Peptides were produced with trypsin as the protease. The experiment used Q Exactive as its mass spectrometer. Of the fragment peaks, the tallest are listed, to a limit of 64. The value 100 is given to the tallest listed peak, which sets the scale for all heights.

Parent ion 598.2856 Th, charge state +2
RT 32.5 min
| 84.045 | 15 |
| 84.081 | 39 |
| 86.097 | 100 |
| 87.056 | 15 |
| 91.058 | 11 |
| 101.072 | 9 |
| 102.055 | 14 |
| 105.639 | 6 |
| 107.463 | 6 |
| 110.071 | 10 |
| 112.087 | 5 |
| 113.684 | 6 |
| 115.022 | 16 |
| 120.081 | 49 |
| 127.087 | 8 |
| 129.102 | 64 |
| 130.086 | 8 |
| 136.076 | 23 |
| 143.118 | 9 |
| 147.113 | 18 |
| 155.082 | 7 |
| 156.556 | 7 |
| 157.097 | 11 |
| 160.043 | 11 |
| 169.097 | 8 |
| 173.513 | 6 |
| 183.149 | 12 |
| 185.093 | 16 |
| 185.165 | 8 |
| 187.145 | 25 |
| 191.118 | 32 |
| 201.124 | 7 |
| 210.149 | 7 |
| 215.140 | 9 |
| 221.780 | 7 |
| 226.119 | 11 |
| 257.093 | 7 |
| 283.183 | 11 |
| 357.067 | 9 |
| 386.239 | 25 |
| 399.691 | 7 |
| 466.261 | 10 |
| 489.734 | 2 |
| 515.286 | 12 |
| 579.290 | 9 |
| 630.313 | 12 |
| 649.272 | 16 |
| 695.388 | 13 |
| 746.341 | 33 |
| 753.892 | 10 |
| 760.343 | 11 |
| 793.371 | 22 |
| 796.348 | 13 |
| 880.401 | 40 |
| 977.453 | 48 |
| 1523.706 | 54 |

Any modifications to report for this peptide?
No, nothing to report.

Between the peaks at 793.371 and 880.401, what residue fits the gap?
For a gap of 87.030, the match is serine (S), with residue mass 87.032.

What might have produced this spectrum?
AFPSYDEPAAK
Match confidence: 0.99

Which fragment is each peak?
- y_1, 147.113
- y_4, 386.239
- y_5, 515.286
- y_6, 630.313
- y_7, 793.371
- y_8, 880.401
- y_9, 977.453
- y_1-H2O, 129.102
- y_1-NH3, 130.086
- y_2-NH3, 201.124
- a_2, 191.118
- Imm-E-H2O, 84.045
- Imm-K-NH3, 84.081
- Imm-E, 102.055
- Imm-F, 120.081
- Imm-Y, 136.076

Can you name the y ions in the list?
y1, y4, y5, y6, y7, y8 and y9.